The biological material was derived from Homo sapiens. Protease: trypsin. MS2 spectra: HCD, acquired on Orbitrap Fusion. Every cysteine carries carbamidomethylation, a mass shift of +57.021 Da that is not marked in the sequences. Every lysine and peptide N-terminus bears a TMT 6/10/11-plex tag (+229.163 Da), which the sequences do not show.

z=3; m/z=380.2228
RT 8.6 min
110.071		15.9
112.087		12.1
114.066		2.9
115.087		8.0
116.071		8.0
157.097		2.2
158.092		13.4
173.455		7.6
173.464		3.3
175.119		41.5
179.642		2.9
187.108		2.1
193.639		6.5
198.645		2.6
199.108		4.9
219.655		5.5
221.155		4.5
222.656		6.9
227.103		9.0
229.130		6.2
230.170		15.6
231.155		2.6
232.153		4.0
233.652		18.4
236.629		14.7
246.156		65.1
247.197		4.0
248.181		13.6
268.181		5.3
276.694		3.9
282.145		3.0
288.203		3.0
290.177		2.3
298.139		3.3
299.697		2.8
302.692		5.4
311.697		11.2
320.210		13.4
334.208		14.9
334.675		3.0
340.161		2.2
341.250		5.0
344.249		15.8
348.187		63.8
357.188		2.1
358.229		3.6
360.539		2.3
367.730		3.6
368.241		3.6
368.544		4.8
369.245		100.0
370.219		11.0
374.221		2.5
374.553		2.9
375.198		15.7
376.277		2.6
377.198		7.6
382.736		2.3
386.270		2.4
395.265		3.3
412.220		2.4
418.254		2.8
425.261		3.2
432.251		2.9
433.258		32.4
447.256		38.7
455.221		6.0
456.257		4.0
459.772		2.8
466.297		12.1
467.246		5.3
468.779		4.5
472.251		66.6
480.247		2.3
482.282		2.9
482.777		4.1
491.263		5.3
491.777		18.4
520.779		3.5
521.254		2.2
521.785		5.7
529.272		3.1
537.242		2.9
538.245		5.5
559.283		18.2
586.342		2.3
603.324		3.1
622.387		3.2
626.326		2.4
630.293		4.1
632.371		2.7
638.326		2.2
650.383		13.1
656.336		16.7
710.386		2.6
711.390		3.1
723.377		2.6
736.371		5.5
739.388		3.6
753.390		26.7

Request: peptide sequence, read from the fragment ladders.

Neutral precursor mass: 1137.647 Da, from m/z 380.2228 at charge 3+.

y series, C-terminal residue first, counted from water plus a proton (19.018):
y1 175.119: +156.101 = R
y2 246.156: +71.037 = A
y3 375.198: +129.042 = E
y4 472.251: +97.053 = P
y5 559.283: +87.032 = S
y6 656.336: +97.053 = P
y7 753.390: +97.054 = P
Last y ion to MH+: 385.26 = R with the terminal +229.16

It matches RPPSPEAR, which is 1137.646 Da by calculation.

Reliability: secure, 99%
Fragment matches: 175.12 -> y1 +R, 246.16 -> y2 +A, 375.20 -> y3 +E, 472.25 -> y4 +P, 236.63 -> y4^2, 559.28 -> y5 +S, 656.34 -> y6 +P, 753.39 -> y7 +P, 377.20 -> y7^2, 386.27 -> b1 +R, 193.64 -> b1^2, 334.21 -> b4^2 +PPS, 382.74 -> b5^2 +P, 447.26 -> b6^2 +E, 482.78 -> b7^2 +A, 158.09 -> y1-NH3, 229.13 -> y2-NH3, 357.19 -> y3-H2O, 455.22 -> y4-NH3, 638.33 -> y6-H2O, 466.30 -> b2-NH3, 233.65 -> b2-NH3^2, 650.38 -> b4-NH3, 374.22 -> p-H2O^3, 199.11 -> int PE-CO, 227.10 -> int PE, 282.15 -> int PPS, 298.14 -> int PEA, 112.09 -> R-NH3 immonium, 230.17 -> whole tag, 374.55 -> p-H2O^3 13C